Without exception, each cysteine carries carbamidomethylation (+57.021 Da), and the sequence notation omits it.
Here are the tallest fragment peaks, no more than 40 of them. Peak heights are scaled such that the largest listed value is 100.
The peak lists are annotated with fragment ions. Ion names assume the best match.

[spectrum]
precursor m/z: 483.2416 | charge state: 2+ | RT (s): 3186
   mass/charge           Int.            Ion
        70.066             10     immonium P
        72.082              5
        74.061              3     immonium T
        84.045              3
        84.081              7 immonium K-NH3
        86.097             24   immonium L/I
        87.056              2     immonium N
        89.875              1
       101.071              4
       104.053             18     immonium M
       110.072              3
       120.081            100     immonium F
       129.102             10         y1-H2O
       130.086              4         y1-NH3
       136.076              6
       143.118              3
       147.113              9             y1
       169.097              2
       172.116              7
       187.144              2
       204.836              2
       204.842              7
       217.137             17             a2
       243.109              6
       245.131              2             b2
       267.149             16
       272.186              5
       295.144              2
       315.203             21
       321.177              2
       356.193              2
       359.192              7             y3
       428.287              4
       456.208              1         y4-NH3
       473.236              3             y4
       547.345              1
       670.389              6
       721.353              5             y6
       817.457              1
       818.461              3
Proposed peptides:
#1 MLTFNPDK: 0.98
Precursor mass error: -0.2 ppm; Bonds covered: 4 of 7; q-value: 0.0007

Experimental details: Protease: trypsin. MS instrument: Q Exactive.